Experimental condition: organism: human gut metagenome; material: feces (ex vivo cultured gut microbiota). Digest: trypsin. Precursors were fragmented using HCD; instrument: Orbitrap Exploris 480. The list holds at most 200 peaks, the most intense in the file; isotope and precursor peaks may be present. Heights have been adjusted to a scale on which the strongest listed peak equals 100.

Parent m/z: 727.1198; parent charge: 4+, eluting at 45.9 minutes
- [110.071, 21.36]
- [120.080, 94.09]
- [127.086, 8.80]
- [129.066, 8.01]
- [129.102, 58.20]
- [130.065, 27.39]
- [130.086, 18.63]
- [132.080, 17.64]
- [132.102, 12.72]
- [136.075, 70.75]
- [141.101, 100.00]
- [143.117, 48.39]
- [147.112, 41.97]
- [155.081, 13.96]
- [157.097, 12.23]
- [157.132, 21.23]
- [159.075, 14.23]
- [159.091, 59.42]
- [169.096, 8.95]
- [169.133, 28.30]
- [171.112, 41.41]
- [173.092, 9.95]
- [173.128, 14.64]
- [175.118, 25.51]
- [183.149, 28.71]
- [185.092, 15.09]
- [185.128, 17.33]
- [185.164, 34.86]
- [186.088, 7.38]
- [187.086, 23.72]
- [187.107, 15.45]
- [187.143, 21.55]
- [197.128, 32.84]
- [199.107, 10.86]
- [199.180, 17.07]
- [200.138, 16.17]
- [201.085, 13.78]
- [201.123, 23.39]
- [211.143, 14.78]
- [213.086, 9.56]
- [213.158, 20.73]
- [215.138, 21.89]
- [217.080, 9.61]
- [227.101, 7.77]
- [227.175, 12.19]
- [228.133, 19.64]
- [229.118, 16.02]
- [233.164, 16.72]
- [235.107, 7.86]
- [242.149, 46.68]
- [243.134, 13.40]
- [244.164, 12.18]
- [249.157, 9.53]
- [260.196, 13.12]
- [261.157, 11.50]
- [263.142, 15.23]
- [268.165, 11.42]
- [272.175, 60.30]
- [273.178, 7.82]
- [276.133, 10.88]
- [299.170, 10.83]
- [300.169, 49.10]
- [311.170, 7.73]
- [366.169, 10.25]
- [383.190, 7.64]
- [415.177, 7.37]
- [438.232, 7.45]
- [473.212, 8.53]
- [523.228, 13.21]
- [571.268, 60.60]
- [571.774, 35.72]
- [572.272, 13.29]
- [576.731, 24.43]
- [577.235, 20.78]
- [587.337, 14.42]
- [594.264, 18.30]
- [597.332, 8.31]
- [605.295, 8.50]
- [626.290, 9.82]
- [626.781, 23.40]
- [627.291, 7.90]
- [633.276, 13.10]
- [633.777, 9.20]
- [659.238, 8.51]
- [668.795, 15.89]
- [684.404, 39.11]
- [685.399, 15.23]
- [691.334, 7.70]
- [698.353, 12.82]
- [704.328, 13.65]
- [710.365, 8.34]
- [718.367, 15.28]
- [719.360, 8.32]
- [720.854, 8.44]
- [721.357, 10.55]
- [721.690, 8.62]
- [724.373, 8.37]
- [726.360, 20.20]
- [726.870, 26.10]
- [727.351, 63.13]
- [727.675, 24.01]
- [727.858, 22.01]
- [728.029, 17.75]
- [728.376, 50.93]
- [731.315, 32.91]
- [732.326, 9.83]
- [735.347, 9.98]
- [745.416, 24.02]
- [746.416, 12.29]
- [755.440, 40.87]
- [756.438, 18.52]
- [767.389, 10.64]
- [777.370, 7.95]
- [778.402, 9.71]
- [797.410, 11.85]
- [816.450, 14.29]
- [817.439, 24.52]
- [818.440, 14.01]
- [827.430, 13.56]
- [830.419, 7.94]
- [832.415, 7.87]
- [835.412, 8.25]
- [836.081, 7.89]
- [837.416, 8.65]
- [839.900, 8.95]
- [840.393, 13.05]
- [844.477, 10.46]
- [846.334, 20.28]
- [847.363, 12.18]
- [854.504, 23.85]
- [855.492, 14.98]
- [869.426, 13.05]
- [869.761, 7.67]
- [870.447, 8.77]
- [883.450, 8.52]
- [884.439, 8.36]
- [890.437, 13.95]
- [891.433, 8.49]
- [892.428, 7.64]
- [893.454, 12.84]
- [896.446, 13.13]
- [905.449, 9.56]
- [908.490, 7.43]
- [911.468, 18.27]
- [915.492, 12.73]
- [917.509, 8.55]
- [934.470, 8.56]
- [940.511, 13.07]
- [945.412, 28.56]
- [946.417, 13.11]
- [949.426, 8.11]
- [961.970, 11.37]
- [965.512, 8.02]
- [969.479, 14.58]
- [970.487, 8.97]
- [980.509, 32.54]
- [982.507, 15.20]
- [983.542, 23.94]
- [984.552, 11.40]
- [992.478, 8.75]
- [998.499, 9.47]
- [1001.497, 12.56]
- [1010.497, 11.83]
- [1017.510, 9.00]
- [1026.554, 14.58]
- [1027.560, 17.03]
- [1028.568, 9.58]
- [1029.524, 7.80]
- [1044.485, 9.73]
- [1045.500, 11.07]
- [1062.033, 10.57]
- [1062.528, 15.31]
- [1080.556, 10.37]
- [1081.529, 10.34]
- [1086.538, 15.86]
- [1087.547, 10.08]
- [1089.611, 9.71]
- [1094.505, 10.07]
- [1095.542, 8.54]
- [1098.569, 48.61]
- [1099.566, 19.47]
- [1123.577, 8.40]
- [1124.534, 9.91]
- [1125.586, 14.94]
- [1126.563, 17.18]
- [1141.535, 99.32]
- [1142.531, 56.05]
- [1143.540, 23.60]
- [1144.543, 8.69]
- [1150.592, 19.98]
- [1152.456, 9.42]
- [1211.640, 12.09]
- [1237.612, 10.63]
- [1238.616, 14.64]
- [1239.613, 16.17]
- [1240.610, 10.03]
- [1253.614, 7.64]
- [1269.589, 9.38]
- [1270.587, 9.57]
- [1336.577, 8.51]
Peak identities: 1141.535: y10 | 571.268: y10^2 | 272.175: a2 | 159.091: W immonium | 1142.531: y10 isotope | 300.169: b2 | 571.774: y10^2 isotope | 731.315: y6 | 945.412: y8 | 175.118: y1 | 1143.540: y10 2nd isotope | 626.781: y11-NH3^2 | 110.071: H immonium | 846.334: y7 | 594.264: y5 | 1062.528: y19^2 isotope | 969.479: b9 | 572.272: y10^2 2nd isotope | 523.228: y4 | 896.446: y16-NH3^2 | 946.417: y8 isotope | 869.426: y24^3 | 797.410: y22^3 | 268.165: int GPI | 299.170: int QGL | 1062.033: y19^2 | 366.169: y6^2 | 626.290: y11-H2O^2 | 1044.485: y9 | 778.402: y21^3 | 1270.587: y11 isotope | 1269.589: y11 | 1017.510: y18-H2O^2 | 970.487: b9 isotope | 839.900: y15-NH3^2 | 1144.543: y10 3rd isotope | 837.416: b8-NH3 | 473.212: y8^2 | 273.178: a2 isotope | 869.761: y24^3 isotope | 383.190: int N[Deamidated]GPI
Candidate peptides: {"LWTN[Deamidated]GPIADKLQQGLQPVVDHATC[Carbamidomethyl]SR": "55%", "LWTNGPIADKLQQGLQ[Deamidated]PVVDHATC[Carbamidomethyl]SR": "10%", "LWTNGPIADKLQQ[Deamidated]GLQPVVDHATC[Carbamidomethyl]SR": "10%", "LWTNGPIADKLQ[Deamidated]QGLQPVVDHATC[Carbamidomethyl]SR": "10%"}
Too few site-determining ions to place the modification firmly.
Precursor neutral mass: 2904.450 Da